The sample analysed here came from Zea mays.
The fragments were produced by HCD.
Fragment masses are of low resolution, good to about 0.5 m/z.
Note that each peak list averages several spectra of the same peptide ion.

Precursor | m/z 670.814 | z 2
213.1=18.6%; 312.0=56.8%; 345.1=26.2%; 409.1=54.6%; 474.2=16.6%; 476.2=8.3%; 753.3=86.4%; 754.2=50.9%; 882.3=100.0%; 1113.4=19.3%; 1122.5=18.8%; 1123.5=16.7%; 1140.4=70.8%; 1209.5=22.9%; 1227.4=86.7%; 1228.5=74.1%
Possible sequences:
  LSEEETNEYVK [confident, 99%]
Explained intensity: 88%; Bond coverage: 5 of 10
Peak assignments: 312.0 is b(3)-H2O+ | 409.1 is y(3)+ | 753.3 is y(6)+ | 754.2 is y(6)+ isotope | 882.3 is y(7)+ | 1122.5 is y(9)-H2O+ | 1123.5 is y(9)-H2O+ isotope | 1140.4 is y(9)+ | 1209.5 is y(10)-H2O+ | 1227.4 is y(10)+ | 1228.5 is y(10)+ isotope